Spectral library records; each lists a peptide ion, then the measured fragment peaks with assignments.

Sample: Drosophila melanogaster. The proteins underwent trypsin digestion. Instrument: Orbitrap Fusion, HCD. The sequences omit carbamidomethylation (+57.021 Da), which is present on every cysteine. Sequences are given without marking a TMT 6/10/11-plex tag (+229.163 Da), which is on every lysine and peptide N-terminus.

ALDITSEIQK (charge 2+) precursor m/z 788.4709
[
110.07(2)
120.08(6)
136.08(2)
143.12(9)
173.15(5)
175.12(7)
176.16(8)
186.15(5)
188.16(9)
217.08(2) "internal SE"
227.96(8)
229.17(3)
230.17(100) "whole tag"
248.18(4)
273.21(17) "a1"
300.12(2)
301.21(40) "b1"
329.18(2)
330.17(2) "internal DIT"
330.27(2)
331.22(3)
345.20(3)
359.21(8)
359.23(2)
376.28(32) "y1"
386.30(6) "a2"
402.25(2)
414.29(14) "b2"
415.25(4)
430.25(10)
431.21(2) "internal ITSE"
435.71(2)
444.72(2)
457.33(4)
463.31(7)
486.32(8) "y2-H2O"
499.74(4)
504.33(24) "y2"
514.32(6)
515.32(11)
528.23(2)
529.32(87) "b3"
543.33(5)
576.39(3)
583.34(3)
584.34(7)
614.37(3)
614.41(3) "a4"
617.42(20) "y3"
631.36(2)
642.40(19) "b4"
646.35(5)
647.31(2)
647.36(19)
647.43(3)
674.35(8)
675.35(31)
688.40(2)
690.36(2)
697.43(2)
699.42(2)
701.40(5)
725.44(3) "b5-H2O"
728.45(3) "y4-H2O"
743.45(15) "b5"
746.46(7) "y4"
760.44(12)
766.46(2)
776.47(4)
779.47(5) "p-H2O²⁺"
782.46(2)
800.47(4)
802.49(2) "a6"
812.47(5) "b6-H2O"
830.48(9) "b6"
833.49(16) "y5"
888.43(2)
890.52(2)
929.52(6)
931.53(9) "a7"
934.54(20) "y6"
941.51(12) "b7-H2O"
959.52(31) "b7"
962.57(4)
1000.55(4)
1033.61(5)
1044.61(2) "a8"
1047.62(19) "y7"
1072.61(14) "b8"
1162.65(11) "y8"
1172.67(2) "a9"
1182.65(2) "b9-H2O"
1200.66(11) "b9"
1218.68(4)
1275.73(10) "y9"
1346.77(8)
1400.79(3)
1403.80(3)
1417.81(26)
1420.82(17)
]
How sure: 99%